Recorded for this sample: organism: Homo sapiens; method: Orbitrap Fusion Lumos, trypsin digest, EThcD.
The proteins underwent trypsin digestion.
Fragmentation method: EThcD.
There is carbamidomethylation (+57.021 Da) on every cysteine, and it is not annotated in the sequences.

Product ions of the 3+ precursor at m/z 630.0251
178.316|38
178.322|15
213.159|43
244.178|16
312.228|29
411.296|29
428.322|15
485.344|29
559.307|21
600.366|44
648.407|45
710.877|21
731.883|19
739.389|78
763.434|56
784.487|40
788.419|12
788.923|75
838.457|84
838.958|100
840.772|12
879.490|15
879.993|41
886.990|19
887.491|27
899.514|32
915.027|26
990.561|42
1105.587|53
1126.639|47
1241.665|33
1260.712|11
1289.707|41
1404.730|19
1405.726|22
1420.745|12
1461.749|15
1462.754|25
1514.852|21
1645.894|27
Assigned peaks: y(12) (1420.745), y(12)^2 (710.877), y(13)^2 (739.389), y(14)^2 (788.923), y(15)^2 (838.457), y(15)^3 (559.307), z(2) (244.178), z(5) (600.366), z(7) (784.487), z(8) (899.514), z(10) (1126.639), z(11) (1241.665), z(12) (1404.730), z(13) (1461.749), z(16)^2 (886.990), b(2) (213.159), b(3) (312.228), b(4) (411.296), c(4) (428.322), c(5) (485.344), c(6) (648.407), c(7) (763.434), c(9) (990.561), c(10) (1105.587), c(12) (1289.707), c(14) (1514.852), c(15) (1645.894), c(16)^2 (879.993), z(13)+H (1462.754), y(15)^2 isotope (838.958), z(16)^2 isotope (887.491), z(12) isotope (1405.726)
Proposed sequence: VLVVGYDNIDAIKPMLK [0.99]
Bonds covered: 13 of 16 | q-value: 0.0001 | Neutral mass: 1887.053 Da